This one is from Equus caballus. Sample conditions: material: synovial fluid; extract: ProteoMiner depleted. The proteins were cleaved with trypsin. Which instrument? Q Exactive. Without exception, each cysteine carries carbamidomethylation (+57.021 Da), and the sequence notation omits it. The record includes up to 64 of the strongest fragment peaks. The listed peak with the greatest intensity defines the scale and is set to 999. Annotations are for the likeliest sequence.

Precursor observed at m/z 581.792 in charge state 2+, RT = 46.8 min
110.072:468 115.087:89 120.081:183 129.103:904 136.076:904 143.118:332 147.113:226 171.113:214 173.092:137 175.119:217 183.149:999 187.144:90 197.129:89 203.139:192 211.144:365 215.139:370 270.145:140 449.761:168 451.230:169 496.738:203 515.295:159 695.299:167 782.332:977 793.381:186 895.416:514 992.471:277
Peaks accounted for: immonium F = 120.081; a2 = 143.118; b2 = 171.113; y3 = 451.230; y8++ = 496.738; y5 = 695.299; y6 = 782.332; y7 = 895.416; y8 = 992.471
Best match: VAPLSDEFRE
Confidence: 0.99
Calculated mass: 1161.5666 Da
Matched intensity: 35%
Bond coverage: 5 of 9
Protein match: Apolipoprotein A-I (APOA1, A0A3Q2KK07)
Protein positions: 120-129
Organism: Equus caballus
Observed mass: 1161.569 Da